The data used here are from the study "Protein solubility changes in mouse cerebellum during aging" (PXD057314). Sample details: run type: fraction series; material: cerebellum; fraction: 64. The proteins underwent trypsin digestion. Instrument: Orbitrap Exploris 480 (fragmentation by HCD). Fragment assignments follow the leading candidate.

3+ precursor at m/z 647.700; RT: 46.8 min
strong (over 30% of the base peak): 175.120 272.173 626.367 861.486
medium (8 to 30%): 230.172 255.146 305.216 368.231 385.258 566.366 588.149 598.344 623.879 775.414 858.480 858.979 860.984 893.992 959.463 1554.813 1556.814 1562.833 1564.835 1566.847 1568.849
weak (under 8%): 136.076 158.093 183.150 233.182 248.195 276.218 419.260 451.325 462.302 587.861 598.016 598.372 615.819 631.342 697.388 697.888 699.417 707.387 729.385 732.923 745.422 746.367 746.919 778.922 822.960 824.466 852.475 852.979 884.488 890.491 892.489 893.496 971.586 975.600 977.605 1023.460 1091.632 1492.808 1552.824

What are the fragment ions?
175.120	y(1)
385.258	y(3)
598.372	y(6)
699.417	y(7)
566.366	y(8)^2+
623.879	y(9)^2+
745.422	y(11)^2+
729.385	b(8)^2+
778.922	b(9)^2+
158.093	y(1)-NH3
368.231	y(3)-NH3
631.342	b(3)-CH4SO
746.367	b(4)-CH4SO
626.367	p-CH4SO^3+
305.216	tag ion

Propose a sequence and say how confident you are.
(tmtpro)-M(ox)QDDK(tmtpro)TGGVPIR
Estimated confidence: probable, 95%
Could also be: (tmtpro)-M(ox)QDDK(tmtpro)TGGVIPR - outside chance, 5%
The peaks leave doubt about the order of one residue pair.

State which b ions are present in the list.
b8 and b9.

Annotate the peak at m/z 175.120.
The signal at m/z 175.120 corresponds to y(1), namely the last residue (R), charge 1+.

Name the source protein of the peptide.
Regulator of G-protein signaling 6 (Rgs6, Q9Z2H2), residues 36 to 47.

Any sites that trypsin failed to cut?
Yes, 1: after K5.